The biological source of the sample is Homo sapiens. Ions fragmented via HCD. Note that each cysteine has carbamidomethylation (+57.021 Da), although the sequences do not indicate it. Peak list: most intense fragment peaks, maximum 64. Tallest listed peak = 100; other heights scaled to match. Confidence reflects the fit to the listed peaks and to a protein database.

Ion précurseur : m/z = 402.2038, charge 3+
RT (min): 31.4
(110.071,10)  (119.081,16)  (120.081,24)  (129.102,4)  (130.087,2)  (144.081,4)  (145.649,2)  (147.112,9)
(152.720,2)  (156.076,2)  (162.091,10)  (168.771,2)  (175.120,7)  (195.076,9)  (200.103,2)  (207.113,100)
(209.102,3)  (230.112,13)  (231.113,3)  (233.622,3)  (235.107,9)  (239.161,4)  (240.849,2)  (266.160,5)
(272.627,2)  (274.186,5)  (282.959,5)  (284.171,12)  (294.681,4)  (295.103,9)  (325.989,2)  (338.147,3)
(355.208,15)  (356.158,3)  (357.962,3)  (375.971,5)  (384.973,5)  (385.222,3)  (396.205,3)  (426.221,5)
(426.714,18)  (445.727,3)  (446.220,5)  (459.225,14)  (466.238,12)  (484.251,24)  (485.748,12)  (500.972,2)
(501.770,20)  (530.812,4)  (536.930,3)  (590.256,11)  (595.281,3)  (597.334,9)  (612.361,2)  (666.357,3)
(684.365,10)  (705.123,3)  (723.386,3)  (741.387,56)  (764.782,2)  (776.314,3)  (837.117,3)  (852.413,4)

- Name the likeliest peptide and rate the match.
    SFTQGSIEAHK: 0.99

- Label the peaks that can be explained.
  110.07 imm(H)
120.08 imm(F)
129.10 y1-H2O
130.09 y1-NH3
147.11 y1
207.11 a2
209.10 AH internal
230.11 TQ internal
233.62 y4-H2O 2+
235.11 b2
266.16 y2-H2O
284.17 y2
338.15 EAH internal
355.21 y3
426.22 y8-H2O 2+
426.71 y8-NH3 2+
466.24 y4-H2O
484.25 y4
485.75 y9 2+
590.26 b6-H2O
597.33 y5
666.36 y6-H2O
684.37 y6
741.39 y7
852.41 y8-NH3

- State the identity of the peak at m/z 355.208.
  The ion at m/z 355.208 is y3, corresponding to the last 3 residues (AHK), charge 1+.